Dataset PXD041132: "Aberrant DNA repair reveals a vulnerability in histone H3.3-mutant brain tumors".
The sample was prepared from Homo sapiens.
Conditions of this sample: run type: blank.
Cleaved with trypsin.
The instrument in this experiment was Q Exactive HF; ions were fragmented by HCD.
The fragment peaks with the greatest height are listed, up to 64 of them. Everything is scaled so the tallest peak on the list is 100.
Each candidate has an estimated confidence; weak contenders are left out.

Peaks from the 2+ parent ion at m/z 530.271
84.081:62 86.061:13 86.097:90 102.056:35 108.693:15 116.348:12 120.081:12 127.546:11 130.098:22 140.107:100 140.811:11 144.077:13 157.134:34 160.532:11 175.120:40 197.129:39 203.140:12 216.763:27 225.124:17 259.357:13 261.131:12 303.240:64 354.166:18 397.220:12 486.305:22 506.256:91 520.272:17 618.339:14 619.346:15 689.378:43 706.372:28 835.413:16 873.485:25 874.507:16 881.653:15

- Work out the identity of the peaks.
  y1 at 175.12; y4 at 506.26; y5 at 619.35; y6 at 706.37; y7 at 835.41; b2 at 225.12; b3 at 354.17; a2 at 197.13; L/I immonium at 86.10; E immonium at 102.06

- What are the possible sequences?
  1. (-17.03)-QLESITTER, 99%

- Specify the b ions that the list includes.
  b2 and b3.

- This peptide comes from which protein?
  Keratin, type II cytoskeletal 75 (KRT75, O95678), residues 210 to 218.

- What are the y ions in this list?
  y1, y4, y5, y6 and y7.